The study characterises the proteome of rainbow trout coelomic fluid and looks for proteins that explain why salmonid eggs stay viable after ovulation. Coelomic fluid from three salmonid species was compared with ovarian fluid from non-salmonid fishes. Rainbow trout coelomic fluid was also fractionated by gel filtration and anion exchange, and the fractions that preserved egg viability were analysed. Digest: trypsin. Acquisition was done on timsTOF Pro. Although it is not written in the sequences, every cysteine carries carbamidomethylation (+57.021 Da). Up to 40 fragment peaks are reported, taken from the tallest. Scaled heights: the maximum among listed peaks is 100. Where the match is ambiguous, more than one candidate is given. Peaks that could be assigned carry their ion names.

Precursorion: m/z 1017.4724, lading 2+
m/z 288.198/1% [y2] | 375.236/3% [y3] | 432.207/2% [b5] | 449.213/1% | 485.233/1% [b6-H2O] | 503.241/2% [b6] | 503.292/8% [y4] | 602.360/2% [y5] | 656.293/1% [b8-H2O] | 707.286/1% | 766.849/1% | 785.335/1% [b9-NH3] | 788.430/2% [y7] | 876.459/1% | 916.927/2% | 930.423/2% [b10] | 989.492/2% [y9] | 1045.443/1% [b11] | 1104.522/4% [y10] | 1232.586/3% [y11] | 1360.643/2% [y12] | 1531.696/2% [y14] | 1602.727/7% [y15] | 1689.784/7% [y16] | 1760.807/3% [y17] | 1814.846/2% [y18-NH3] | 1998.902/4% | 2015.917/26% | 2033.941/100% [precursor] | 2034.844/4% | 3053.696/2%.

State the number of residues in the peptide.
It has 20 residues.

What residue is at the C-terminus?
The residue is arginine (R).

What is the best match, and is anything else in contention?
TTAASAGNQQDNSGEVQSLR (secure)

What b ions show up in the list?
b5, b6, b10 and b11.